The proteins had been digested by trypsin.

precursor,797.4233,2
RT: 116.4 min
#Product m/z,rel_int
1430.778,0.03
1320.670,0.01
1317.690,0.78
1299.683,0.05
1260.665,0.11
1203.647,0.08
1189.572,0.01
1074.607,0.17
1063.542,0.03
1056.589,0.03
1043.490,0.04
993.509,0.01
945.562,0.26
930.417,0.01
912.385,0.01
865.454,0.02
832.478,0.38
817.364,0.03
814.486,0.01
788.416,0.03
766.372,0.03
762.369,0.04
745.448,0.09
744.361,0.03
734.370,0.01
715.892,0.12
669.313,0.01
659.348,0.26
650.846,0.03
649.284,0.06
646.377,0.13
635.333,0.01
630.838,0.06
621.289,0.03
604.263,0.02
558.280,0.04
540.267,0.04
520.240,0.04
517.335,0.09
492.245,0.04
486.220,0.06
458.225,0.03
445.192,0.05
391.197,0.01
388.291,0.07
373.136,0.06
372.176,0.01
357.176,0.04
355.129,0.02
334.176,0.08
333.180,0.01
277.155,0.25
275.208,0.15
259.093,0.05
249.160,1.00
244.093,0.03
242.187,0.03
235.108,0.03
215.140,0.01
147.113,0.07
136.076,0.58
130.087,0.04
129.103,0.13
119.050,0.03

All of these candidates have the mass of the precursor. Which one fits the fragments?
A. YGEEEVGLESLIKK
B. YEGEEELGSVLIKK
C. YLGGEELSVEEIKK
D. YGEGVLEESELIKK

Option: C; peptide: YLGGEELSVEEIKK.

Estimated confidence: very strong, 99%
Matched peaks:
m/z 129.103: y1-H2O
m/z 130.087: y1-NH3
m/z 136.076: immonium Y
m/z 147.113: y1
m/z 242.187: internal IK
m/z 244.093: internal GGE
m/z 249.160: a2
m/z 259.093: internal EE
m/z 275.208: y2
m/z 277.155: b2
m/z 334.176: b3
m/z 357.176: internal LGGE
m/z 372.176: internal EEL
m/z 373.136: internal GGEE
m/z 388.291: y3
m/z 391.197: b4
m/z 445.192: internal SVEE
m/z 492.245: a5
m/z 517.335: y4
m/z 520.240: b5
m/z 621.289: a6
m/z 630.838: y11²⁺
m/z 646.377: y5
m/z 649.284: b6
m/z 659.348: y12²⁺
m/z 715.892: y13²⁺
m/z 734.370: a7
m/z 744.361: b7-H2O
m/z 745.448: y6
m/z 762.369: b7
m/z 788.416: precursor-H2O²⁺
m/z 832.478: y7
m/z 945.562: y8
m/z 1056.589: y9-H2O
m/z 1074.607: y9
m/z 1203.647: y10
m/z 1260.665: y11
m/z 1299.683: y12-H2O
m/z 1317.690: y12
m/z 1430.778: y13